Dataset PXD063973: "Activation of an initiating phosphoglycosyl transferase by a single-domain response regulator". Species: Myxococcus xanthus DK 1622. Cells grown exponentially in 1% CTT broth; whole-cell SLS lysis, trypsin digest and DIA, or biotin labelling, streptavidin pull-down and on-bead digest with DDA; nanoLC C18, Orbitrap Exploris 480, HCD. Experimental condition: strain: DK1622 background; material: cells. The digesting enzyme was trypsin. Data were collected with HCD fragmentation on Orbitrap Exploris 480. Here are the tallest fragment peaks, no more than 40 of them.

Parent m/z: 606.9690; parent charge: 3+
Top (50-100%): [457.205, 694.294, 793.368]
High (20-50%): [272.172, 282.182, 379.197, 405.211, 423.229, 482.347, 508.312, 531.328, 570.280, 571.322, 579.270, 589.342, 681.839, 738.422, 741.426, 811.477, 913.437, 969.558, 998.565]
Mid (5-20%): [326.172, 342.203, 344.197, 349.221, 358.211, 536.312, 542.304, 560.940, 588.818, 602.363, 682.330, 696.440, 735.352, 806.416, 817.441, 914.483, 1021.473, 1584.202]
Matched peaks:
| m/z | ion |
|---|---|
| 694.294 | y5 |
| 457.205 | int PPFD |
| 793.368 | y6 |
| 579.270 | y4 |
| 681.839 | y11²⁺ |
| 913.437 | b8 |
| 272.172 | y2 |
| 1021.473 | y8 |
Top hit: ITNQPPFDLVN(+0.98)C(+57.02)FPR (confident, 99%)
PTMs: deamidation on N11 and carbamidomethylation on C12
Formula: C82H123N21O24S
Precursor error: +4.5 ppm
Backbone bonds with an ion: 7 of 14
Taxon: Myxococcus xanthus
Order not fixed by the main ion series: I1-Q4, P5-F7, C12-F13, P14-R15